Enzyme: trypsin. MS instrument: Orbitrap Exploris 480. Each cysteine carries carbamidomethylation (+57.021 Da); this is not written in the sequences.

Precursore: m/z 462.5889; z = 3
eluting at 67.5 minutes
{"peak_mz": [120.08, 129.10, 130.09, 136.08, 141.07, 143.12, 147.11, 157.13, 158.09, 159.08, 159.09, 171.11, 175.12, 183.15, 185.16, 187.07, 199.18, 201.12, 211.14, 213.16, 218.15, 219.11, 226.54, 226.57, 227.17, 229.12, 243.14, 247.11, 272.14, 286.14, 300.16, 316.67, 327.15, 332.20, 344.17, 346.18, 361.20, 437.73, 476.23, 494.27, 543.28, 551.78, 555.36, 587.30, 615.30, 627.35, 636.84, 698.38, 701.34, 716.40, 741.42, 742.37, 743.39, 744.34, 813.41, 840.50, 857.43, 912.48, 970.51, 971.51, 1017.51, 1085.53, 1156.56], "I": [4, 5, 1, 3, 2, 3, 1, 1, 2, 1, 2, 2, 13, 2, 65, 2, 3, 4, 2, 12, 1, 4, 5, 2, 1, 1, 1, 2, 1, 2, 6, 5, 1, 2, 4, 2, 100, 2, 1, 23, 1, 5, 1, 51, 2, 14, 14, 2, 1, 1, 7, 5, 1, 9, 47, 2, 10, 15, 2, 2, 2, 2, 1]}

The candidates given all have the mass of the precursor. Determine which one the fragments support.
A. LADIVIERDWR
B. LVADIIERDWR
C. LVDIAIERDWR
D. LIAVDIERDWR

B

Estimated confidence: almost certain
Matched peaks:
internal-VA-CO: 143.12
y1-NH3: 158.09
internal-AD-CO: 159.08
imm. W: 159.09
internal-VA: 171.11
y1: 175.12
a2: 185.16
internal-AD: 187.07
internal-II-CO: 199.18
internal-DI-CO: 201.12
b2: 213.16
internal-II: 227.17
internal-DI: 229.12
internal-IE: 243.14
internal-RD: 272.14
internal-VAD: 286.14
internal-ADI: 300.16
y4²⁺: 316.67
y2-NH3: 344.17
y2: 361.20
y6²⁺: 437.73
y3: 476.23
y7²⁺: 494.27
y8²⁺: 551.78
y9²⁺: 587.30
y4-NH3: 615.30
y10²⁺: 636.84
y5-NH3: 744.34
y6-NH3: 857.43
y7-NH3: 970.51
y7-NH3 isotope: 971.51
y8-NH3: 1085.53